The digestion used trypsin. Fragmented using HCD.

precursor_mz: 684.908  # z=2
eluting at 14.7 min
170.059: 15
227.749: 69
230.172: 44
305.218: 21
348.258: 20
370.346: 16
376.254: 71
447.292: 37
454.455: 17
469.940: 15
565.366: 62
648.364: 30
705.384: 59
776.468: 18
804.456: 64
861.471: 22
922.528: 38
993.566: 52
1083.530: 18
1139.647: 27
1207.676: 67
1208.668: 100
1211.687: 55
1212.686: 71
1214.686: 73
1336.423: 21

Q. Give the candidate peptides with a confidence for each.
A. [+304.2071]-AAGGSGVGGK[+304.2071] (almost certain, 99%)

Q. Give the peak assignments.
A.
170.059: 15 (n/a)
227.749: 69 (n/a)
230.172: 44 (n/a)
305.218: 21 (n/a)
348.258: 20 (a1)
370.346: 16 (n/a)
376.254: 71 (b1)
447.292: 37 (b2)
454.455: 17 (n/a)
469.940: 15 (n/a)
565.366: 62 (y3)
648.364: 30 (b5)
705.384: 59 (b6)
776.468: 18 (n/a)
804.456: 64 (b7)
861.471: 22 (b8)
922.528: 38 (y8)
993.566: 52 (y9)
1083.530: 18 (n/a)
1139.647: 27 (n/a)
1207.676: 67 (n/a)
1208.668: 100 (n/a)
1211.687: 55 (n/a)
1212.686: 71 (n/a)
1214.686: 73 (n/a)
1336.423: 21 (n/a)

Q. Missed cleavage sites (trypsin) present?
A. Missed sites: 0.

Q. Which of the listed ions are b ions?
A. b1, b2, b5, b6, b7 and b8.

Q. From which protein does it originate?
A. Ribosome biogenesis protein NOP53 (NOP53, Q9NZM5), residues 2 to 11.